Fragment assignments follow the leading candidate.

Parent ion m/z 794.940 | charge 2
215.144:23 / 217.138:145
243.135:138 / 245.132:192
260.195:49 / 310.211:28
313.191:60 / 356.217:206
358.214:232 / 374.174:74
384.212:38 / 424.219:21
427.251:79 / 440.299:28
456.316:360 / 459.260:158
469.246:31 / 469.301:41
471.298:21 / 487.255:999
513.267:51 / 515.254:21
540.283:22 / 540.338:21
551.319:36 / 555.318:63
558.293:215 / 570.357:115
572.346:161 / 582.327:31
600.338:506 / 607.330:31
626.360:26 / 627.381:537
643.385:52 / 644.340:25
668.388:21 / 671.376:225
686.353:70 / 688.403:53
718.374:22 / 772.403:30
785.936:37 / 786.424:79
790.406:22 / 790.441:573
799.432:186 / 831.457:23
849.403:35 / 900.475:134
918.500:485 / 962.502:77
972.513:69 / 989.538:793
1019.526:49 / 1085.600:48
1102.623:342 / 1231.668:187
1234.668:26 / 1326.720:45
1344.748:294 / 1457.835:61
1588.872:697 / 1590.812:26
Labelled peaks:
y2 +LK: 260.20
y4 +PV: 456.32
y5 +N: 570.36
y6 +G: 627.38
y7 +Y: 790.44
y8 +Q: 918.50
y9 +A: 989.54
y10 +I: 1102.62
y11 +E: 1231.67
y12 +L: 1344.75
y13 +L: 1457.84
b2 +ML: 245.13
b3 +L: 358.21
b4 +E: 487.26
b5 +I: 600.34
b6 +A: 671.38
b7 +Q: 799.43
b8 +Y: 962.50
b9 +G: 1019.53
y9-NH3: 972.51
y10-NH3: 1085.60
y11-H2O++: 607.33
y12-H2O: 1326.72
b4-H2O: 469.25
b5-H2O: 582.33
a2: 217.14
a4: 459.26
a5: 572.35
a6: 643.39
precursor-H2O++: 785.94
precursor-NH3++: 786.42
precursor: 1588.87
internal-LE: 243.14
internal-PVL: 310.21
internal-LLE: 356.22
internal-LEIA: 427.25
internal-LLEI: 469.30
Rank 1: MLLEIAQYGNPVLK
Match probability: 0.99
Other candidates: none in contention
Modifications: none
Monoisotopic mass: 1587.8695 Da
Matched intensity: 87%
Backbone bonds with an ion: 11 of 13
Order not shown by the fragments: P11-V12, L13-K14

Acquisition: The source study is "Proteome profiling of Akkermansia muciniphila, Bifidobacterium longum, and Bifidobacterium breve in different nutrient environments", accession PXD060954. The sample was obtained from Akkermansia muciniphila ATCC BAA-835. The sample: strain: ATCC BAA-835; treatment: monoculture; medium: BHI base medium; material: cell pellet; time: 24 h. For digestion, trypsin was used. Spectrometer: timsTOF Pro.